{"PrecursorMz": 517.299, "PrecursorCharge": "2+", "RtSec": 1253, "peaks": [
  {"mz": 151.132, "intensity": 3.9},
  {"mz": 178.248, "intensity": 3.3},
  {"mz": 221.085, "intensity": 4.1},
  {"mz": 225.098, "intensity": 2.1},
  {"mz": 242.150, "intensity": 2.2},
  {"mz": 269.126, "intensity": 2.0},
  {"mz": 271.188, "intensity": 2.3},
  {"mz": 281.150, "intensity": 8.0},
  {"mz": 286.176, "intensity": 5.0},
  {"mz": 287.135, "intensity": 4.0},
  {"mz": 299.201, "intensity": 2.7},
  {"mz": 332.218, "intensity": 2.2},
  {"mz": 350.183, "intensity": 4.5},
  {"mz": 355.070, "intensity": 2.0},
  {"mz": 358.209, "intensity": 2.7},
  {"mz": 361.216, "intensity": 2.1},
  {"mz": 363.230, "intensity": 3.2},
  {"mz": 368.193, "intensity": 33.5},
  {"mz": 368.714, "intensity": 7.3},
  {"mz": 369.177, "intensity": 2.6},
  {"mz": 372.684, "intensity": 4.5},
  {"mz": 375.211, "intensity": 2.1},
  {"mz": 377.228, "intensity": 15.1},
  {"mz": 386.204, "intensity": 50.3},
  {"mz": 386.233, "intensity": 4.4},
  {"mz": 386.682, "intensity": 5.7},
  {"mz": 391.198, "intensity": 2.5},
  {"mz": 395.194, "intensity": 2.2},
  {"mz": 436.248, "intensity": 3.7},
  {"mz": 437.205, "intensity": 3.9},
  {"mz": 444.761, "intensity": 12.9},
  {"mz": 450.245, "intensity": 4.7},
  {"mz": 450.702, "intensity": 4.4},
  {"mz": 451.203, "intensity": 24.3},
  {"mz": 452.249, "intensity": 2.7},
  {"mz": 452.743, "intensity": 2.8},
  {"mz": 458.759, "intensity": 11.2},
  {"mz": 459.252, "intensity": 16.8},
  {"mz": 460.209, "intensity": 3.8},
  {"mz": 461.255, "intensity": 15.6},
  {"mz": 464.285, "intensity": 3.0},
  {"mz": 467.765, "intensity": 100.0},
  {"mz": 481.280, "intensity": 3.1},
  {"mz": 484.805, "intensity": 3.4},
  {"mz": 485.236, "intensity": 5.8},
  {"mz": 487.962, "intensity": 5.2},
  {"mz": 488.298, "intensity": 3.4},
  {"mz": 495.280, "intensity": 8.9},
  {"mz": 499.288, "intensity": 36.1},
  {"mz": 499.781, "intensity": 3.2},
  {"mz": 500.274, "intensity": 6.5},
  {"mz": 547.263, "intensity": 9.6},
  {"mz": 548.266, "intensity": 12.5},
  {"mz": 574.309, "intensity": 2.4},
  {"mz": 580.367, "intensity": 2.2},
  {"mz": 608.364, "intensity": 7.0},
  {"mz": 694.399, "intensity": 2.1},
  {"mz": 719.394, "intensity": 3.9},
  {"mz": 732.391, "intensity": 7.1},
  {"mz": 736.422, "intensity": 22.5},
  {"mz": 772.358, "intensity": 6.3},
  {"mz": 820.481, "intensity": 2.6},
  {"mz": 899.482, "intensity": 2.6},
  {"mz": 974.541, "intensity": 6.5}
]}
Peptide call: RRAQLQYV [90%]
Calculated mass: 1032.5829 Da | Matched intensity: 16% | Cleavages seen: 2 of 7 | Source protein: GEM-interacting protein (GMIP, Q9P107) | Taxon: Homo sapiens | Order not shown by the fragments: R1-Q6
Fragment assignments: {"y2": 281.150, "b6-NH3++": 368.714, "b6++": 377.228, "y3-H2O": 391.198, "b7-NH3++": 450.245, "b7++": 458.759, "b4-NH3": 495.280, "b5-NH3": 608.364, "b6-NH3": 736.422, "b7-NH3": 899.482}

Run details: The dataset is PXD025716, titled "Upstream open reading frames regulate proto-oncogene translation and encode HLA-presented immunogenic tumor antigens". Sample organism: Homo sapiens. Sample conditions: material: CD34-enriched hematopoietic progenitor cells from mobilized blood; clinical group: benign (no hematological malignancy); extract: HLA class I peptides (W6/32 immunoaffinity); method: nano-LC-MS/MS, Orbitrap Fusion Lumos, CID, positive. The peptides were not produced by a protease digestion step. The fragments were produced by CID.